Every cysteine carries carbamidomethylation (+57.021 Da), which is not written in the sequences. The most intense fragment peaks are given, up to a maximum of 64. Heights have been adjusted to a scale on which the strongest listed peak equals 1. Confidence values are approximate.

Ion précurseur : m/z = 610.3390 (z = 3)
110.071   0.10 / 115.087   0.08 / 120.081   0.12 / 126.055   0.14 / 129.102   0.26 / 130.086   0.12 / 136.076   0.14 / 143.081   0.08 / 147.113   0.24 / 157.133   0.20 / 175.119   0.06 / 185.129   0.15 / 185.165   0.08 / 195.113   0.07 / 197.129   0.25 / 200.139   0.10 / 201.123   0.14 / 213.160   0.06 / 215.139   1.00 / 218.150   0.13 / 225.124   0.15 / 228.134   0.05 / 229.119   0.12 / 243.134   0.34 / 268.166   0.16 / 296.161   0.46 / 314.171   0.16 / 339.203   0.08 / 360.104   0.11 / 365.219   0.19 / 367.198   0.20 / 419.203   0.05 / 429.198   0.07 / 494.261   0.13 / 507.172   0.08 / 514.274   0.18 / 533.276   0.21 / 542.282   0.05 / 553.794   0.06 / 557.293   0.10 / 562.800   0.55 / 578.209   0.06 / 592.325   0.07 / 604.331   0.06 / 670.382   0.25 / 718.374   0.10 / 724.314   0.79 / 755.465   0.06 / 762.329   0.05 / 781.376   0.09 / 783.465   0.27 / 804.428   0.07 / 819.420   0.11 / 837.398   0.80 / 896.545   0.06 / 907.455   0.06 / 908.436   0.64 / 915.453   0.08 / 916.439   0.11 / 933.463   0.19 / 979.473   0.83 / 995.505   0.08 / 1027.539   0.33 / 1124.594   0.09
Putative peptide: KLAEDLLLNTNDQTLK
Reliability: 90%
Alternative assignments: none
PTMs: none | Theoretical neutral mass: 1827.9942 Da | Error: +0.5 ppm | Share of listed intensity explained: 16% | Backbone bonds with an ion: 8 of 15 | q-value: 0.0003 | Taxon: Dehalobacter restrictus | Precursor neutral mass: 1827.995 Da
What each peak is: 129.102 is y1-H2O, 130.086 is y1-NH3, 147.113 is y1, 557.293 is b5, 604.331 is y5, 670.382 is b6, 718.374 is y6, 755.465 is a7, 783.465 is b7, 819.420 is y7, 896.545 is b8, 915.453 is y8-H2O, 916.439 is y8-NH3, 933.463 is y8
Probably mixed in: ELAALDDEFAK, 2+, precursor 611.30. Ions: 218.150 is y2, 243.134 is b2, 314.171 is b3, 365.219 is y3, 494.261 is y4, 724.314 is y6, 837.398 is y7, 908.436 is y8, 979.473 is y9

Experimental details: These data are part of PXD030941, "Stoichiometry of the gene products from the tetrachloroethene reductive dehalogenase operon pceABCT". The biological material was derived from Dehalobacter restrictus. Digestion protease: trypsin. For these measurements the instrument was Orbitrap Exploris 480 and fragmentation was done by HCD.